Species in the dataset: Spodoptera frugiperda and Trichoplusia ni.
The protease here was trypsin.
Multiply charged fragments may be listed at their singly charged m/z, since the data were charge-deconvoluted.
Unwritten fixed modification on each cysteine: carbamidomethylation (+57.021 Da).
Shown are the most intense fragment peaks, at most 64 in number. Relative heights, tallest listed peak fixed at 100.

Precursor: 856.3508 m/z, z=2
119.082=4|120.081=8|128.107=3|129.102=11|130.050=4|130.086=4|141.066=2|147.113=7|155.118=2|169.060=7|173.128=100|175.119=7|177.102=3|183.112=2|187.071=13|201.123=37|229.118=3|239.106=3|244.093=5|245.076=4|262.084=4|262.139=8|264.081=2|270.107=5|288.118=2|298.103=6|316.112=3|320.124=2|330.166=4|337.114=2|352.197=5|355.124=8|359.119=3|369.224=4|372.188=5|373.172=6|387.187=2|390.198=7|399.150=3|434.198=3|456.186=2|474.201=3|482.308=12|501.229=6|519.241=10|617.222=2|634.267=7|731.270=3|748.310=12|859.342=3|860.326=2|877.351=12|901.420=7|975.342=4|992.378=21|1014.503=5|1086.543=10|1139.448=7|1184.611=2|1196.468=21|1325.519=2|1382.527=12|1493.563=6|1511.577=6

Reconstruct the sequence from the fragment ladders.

The precursor appears at m/z 856.3508 with charge 2+; its neutral mass is 1710.687 Da.

The y-ion series, read from the C-terminus, with a start of 19.018 (water plus a proton):
y1 147.113: +128.095 = K
y2 262.139: +115.026 = D
y3 390.198: +128.059 = Q
y4 519.241: +129.043 = E
y5 634.267: +115.026 = D
y6 748.310: +114.043 = N
y7 877.351: +129.041 = E
y8 992.378: +115.027 = D
y9 1139.448: +147.070 = F
y10 1196.468: +57.020 = G
y11 1325.519: +129.051 = E
y12 1382.527: +57.008 = G
y13 1511.577: +129.050 = E
Subtract the last y ion from the whole peptide (MH+): 200.12 = a gap that may be L/I + S, or T + V (this step gives no order)

Reading the b ions from the N-terminus, with a proton (1.007) as the start:
b2 201.123: +200.116 = a gap that may be L/I + S, or T + V (this step gives no order)
b3 330.166: +129.043 = E
b4 387.187: +57.021 = G

The steps fix [200.116 Da]EGEGFDENDEQDK, where a mass stands for residues that they leave open.

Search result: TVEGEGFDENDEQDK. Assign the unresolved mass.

TV accounts for the 200.116 gap (calc. 200.116).
Its calculated mass is 1710.686 Da, and the precursor gives 1710.687.

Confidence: very high, 99%
Assigned peaks: 120.081 = F immonium, 129.102 = y1-H2O, 130.086 = y1-NH3, 147.113 = y1, 169.060 = internal-EG-H2O, 173.128 = a2, 183.112 = b2-H2O, 187.071 = internal-EG, 201.123 = b2, 229.118 = internal-VE, 244.093 = internal-EN, 245.076 = internal-DE, 262.139 = y2, 298.103 = internal-EGE-H2O, 316.112 = internal-EGE, 320.124 = internal-GFD, 330.166 = b3, 359.119 = internal-DEN, 372.188 = y3-H2O, 373.172 = y3-NH3, 387.187 = b4, 390.198 = y3, 501.229 = y4-H2O, 519.241 = y4, 634.267 = y5, 748.310 = y6, 859.342 = y7-H2O, 860.326 = y7-NH3, 877.351 = y7, 992.378 = y8, 1139.448 = y9, 1196.468 = y10, 1325.519 = y11, 1382.527 = y12, 1493.563 = y13-H2O, 1511.577 = y13